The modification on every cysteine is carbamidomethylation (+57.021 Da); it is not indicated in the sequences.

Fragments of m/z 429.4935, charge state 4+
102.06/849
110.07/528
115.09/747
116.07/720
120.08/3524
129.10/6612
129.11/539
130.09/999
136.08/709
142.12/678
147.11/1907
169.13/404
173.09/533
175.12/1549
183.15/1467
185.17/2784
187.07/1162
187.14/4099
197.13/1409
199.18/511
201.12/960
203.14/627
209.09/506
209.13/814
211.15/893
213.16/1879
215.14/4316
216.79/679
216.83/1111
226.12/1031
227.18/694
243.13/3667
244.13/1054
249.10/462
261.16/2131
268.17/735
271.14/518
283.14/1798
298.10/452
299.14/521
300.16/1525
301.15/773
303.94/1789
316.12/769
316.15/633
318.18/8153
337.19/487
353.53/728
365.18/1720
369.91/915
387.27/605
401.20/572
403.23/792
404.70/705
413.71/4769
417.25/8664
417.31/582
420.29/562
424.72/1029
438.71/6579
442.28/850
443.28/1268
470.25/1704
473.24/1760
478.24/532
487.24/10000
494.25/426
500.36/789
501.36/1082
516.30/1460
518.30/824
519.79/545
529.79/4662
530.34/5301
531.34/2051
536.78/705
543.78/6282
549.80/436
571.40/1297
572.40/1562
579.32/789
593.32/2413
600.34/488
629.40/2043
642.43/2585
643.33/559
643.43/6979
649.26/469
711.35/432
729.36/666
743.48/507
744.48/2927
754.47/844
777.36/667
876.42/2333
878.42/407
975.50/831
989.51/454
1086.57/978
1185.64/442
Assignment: VKDRDDFPIVLVGNK
Confidence: high
Molecular formula: C77H127N21O23; Calculated mass: 1713.9414 Da; Precursor mass error: +2.1 ppm; Bonds covered: 9 of 14; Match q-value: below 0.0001; Protein match: Ras-related protein R-Ras (Rras, P10833); Species: Mus musculus; Measured neutral mass: 1713.945 Da
Annotated peaks: 487.24 b8²⁺; 417.25 y4; 318.18 y3; 129.10 y1-H2O; 438.71 b7²⁺; 543.78 b9²⁺; 120.08 imm F; 593.32 b10²⁺; 876.42 b7; 261.16 y2; 629.40 y6; 147.11 y1; 473.24 DFPI internal; 365.18 b6²⁺; 244.13 y2-NH3; 130.09 y1-NH3; 211.15 b2-NH3; 209.13 y4²⁺; 301.15 y3-NH3; 729.36 b6; 129.11 imm R; 478.24 b8-H2O²⁺; 271.14 VGN internal

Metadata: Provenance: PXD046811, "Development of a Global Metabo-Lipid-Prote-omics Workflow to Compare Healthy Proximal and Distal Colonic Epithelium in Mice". Taxonomy: Mus musculus. Conditions of this sample: genotype: wild type; health: healthy. Proteolysis: trypsin. The fragmentation method was HCD, and the measurements were made on Q Exactive HF-X.